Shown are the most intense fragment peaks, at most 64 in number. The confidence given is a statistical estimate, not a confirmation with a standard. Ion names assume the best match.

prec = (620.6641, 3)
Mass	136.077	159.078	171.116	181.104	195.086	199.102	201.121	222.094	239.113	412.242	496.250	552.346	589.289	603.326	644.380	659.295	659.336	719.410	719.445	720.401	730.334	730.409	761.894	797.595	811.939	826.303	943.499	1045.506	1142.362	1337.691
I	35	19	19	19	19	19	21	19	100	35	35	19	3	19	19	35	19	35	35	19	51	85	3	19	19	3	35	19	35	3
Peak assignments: 136.077 (Y immonium); 199.102 (int PT); 239.113 (b(2)); 496.250 (y(4)); 603.326 (b(6)-NH3); 659.295 (y(5)); 719.410 (b(7)); 730.334 (y(6)); 761.894 (y(14) 2+); 943.499 (y(8)); 1337.691 (y(12))
Shortlist:
#1 THVGKPVPTNVAYFSSR [0.99]
Bond coverage: 8 of 16 | Neutral mass: 1858.970 Da | Residues whose order the peaks leave open: T1-H2, G4-K5, P6-V7, P8-T9, N10-V11, F14-R17

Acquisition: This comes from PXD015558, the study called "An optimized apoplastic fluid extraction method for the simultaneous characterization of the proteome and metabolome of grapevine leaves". Sample: Vitis vinifera. Conditions of this sample: material: leaf apoplastic fluid; extract: apoplastic proteins, methanol/ammonium acetate precipitated, in-gel trypsin digest. The protease here was trypsin. The instrument in this experiment was TripleTOF 6600.